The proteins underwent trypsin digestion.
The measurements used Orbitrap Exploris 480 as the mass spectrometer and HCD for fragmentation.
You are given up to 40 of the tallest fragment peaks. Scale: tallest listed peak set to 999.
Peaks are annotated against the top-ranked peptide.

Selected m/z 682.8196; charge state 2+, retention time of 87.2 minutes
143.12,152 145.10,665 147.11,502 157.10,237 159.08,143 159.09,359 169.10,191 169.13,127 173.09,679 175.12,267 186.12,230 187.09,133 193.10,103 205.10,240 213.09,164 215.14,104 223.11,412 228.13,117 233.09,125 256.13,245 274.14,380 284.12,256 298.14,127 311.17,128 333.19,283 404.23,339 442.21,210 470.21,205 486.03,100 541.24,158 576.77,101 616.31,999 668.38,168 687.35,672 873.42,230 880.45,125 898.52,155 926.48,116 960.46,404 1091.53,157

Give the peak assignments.
y1 = 147.11, y2 = 333.19, y3 = 404.23, y5 = 616.31, y6 = 687.35, y7 = 873.42, y8 = 960.46, b2 = 173.09, b3 = 274.14, b3-H2O = 256.13, a2 = 145.10, int(AP) = 169.10, int(TM-CO) = 205.10, int(PD) = 213.09, int(TM) = 233.09, int(APD) = 284.12, int(SWAP) = 442.21, int(WAPD) = 470.21, immonium W = 159.09

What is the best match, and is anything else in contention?
  TATMSWAPDAWK, probability 99%

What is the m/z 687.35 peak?
The peak at m/z 687.35 is y6: the last 6 residues (APDAWK), charge 1+.

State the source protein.
Phosphoribosylformylglycinamidine synthase (purL, Q1LM77), residues 1316 to 1327.

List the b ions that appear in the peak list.
b2 and b3.

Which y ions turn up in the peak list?
y1, y2, y3, y5, y6, y7 and y8.